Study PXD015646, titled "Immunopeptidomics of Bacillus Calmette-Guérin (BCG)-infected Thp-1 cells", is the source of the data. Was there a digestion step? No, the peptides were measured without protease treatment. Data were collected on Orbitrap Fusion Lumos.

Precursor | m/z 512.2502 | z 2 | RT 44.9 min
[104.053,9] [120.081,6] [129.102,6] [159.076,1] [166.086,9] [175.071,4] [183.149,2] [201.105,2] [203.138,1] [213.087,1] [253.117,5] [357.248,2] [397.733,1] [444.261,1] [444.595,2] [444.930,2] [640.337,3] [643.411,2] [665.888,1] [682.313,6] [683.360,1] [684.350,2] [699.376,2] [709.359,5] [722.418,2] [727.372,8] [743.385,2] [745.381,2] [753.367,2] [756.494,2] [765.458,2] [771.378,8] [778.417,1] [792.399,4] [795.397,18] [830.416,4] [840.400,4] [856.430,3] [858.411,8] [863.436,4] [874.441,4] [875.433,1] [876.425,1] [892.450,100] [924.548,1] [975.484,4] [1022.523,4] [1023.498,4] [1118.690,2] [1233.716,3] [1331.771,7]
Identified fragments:
y1 166.09
y2 253.12
y6 682.31
y7 795.40
y8 892.45
b6 684.35
b7 771.38
b8 858.41
y8-18 874.44
b7-18 753.37
b8-18 840.40
a2 201.11
a7 743.39
a8 830.42
int SS 175.07
int PLREGS 640.34
M immonium 104.05
F immonium 120.08
Sequence: MPLREGSSF
ID confidence: near certain
Runners-up: none in contention
Bond coverage: 6 of 8
From protein: Transcription cofactor HES-6 (HES6, Q96HZ4)
Residues: 133-141
Precursor neutral mass: 1022.486 Da